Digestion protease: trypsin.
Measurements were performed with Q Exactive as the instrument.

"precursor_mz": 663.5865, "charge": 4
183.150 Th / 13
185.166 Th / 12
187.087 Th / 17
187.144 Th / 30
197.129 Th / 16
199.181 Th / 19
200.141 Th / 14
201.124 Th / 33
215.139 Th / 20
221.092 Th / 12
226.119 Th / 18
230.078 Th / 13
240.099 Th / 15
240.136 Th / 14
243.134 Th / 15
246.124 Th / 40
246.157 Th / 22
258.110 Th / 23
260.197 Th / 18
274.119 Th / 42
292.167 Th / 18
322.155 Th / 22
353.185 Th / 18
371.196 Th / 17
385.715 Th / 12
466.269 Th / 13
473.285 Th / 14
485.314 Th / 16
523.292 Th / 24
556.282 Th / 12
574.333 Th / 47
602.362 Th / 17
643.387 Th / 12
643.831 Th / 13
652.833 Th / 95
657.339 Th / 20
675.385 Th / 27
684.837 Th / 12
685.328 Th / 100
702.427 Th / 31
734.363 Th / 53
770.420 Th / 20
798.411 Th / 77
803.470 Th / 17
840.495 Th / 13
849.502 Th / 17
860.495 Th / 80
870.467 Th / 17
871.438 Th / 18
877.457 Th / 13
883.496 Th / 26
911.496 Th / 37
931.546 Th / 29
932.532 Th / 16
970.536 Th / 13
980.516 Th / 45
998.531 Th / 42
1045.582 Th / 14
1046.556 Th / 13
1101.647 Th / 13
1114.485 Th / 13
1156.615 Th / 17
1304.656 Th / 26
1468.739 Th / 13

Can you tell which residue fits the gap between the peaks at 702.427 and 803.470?
The two peaks differ by 101.043; this matches threonine (T), residue mass 101.048.

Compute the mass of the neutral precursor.
Take the m/z, subtract 1.00728, multiply what remains by 4, and you get 2650.317 Da.

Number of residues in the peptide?
24 residues.

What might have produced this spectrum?
1. GDRVQEILSWYGSDNAGTKTNLAR | 99%

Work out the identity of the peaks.
internal-LS at 201.124, internal-EI-CO at 215.139, internal-YG at 221.092, internal-DN at 230.078, internal-QE-H2O at 240.099, internal-EI at 243.134, internal-SW-CO at 246.124, y2 at 246.157, internal-QE at 258.110, internal-SW at 274.119, internal-QEI-H2O at 353.185, internal-QEI at 371.196, y9++ at 466.269, y4 at 473.285, y10++ at 523.292, b5 at 556.282, y5 at 574.333, y13-H2O++ at 643.831, y13++ at 652.833, b6 at 685.328, y6 at 702.427, y14++ at 734.363, a7 at 770.420, b7 at 798.411, y7 at 803.470, y8 at 860.495, a8 at 883.496, b8 at 911.496, a9 at 970.536, b9-H2O at 980.516, b9 at 998.531, y10 at 1045.582, y13 at 1304.656

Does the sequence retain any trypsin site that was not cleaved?
2: after R3 and K19.

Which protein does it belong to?
fructose-bisphosphate aldolase (fbaB, A0A0K2GFX6), residues 2 to 25.

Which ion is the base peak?
The ion observed at m/z 685.328 is b6. It represents the first 6 residues (GDRVQE), charge 1+.

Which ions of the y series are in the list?
y2, y4, y5, y6, y7, y8, y9, y10, y13 and y14.